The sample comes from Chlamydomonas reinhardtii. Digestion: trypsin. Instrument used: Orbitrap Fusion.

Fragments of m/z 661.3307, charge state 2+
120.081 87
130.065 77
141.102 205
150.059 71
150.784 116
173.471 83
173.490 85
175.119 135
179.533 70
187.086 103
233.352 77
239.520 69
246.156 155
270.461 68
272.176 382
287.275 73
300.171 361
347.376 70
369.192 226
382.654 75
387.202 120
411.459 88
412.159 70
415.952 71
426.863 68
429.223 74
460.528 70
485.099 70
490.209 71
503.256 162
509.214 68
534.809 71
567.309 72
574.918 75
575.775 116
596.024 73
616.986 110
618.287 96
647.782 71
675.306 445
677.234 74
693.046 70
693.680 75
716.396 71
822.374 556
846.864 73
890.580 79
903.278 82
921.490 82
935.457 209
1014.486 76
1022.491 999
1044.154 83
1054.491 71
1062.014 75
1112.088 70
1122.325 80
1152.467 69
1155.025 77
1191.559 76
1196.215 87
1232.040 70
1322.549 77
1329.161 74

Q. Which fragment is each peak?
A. 175.119 -> y(1), 246.156 -> y(2), 503.256 -> y(4), 618.287 -> y(5), 675.306 -> y(6), 822.374 -> y(7), 935.457 -> y(8), 1022.491 -> y(9), 300.171 -> b(2), 387.202 -> b(3), 369.192 -> b(3)-H2O, 272.176 -> a(2), 120.081 -> imm(F)

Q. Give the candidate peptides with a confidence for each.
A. LWSLFGDQEAR, probability 99%

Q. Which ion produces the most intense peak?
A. The identity of the m/z 1022.491 peak is y(9): the last 9 residues (SLFGDQEAR), charge 1+.

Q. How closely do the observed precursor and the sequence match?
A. With a calculated m/z of 661.3304, the error comes to +0.5 ppm.

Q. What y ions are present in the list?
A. y1, y2, y4, y5, y6, y7, y8 and y9.

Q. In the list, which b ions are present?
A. b2 and b3.